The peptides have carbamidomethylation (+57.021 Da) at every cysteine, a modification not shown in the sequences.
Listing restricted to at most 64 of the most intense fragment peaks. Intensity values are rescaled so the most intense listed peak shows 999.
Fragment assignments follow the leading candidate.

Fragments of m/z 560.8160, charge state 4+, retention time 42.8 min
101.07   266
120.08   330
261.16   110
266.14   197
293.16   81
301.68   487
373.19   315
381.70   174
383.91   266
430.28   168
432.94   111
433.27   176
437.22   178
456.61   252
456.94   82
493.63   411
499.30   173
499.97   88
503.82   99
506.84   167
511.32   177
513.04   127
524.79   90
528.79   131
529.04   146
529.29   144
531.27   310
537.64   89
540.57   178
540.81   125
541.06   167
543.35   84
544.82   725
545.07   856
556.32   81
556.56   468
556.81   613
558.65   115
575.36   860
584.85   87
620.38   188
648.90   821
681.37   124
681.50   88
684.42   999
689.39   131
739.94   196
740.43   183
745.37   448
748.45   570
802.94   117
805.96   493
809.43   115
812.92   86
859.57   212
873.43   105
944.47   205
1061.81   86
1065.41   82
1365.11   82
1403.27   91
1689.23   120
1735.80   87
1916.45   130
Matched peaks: y8^2+ = 506.84; y9^2+ = 575.36; y9^3+ = 383.91; y10^2+ = 648.90; y10^3+ = 432.94; y11^2+ = 684.42; y11^3+ = 456.61; y12^2+ = 748.45; y12^3+ = 499.30; y13^2+ = 805.96; y13^3+ = 537.64; b4 = 531.27; b4^2+ = 266.14; b6 = 745.37; b6^2+ = 373.19; b7 = 873.43; b7^2+ = 437.22; b8 = 944.47; y12-17^2+ = 739.94; b6-64 = 681.37; b7-64 = 809.43; precursor-64^4+ = 544.82; precursor-18^4+ = 556.32; precursor-17^4+ = 556.56; immonium Q = 101.07; immonium F = 120.08; y10^3+ 13C = 433.27; precursor-64^4+ 13C = 545.07; precursor-17^4+ 13C = 556.81
ID: IRM[Oxidation]NVDQAFHELVRVIRK 0.90
Modifications: oxidation on M3
Monoisotopic mass: 2239.2372 Da
Precursor error: -1.0 ppm
Bonds covered: 7 of 17
Protein match: Ras-related protein R-Ras2 (RRAS2, P62070)
Residues: 160-177
Neutral mass: 2239.235 Da

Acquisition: Species of origin: Homo sapiens. The protein sample was treated with trypsin for digestion. The data were collected using HCD fragmentation.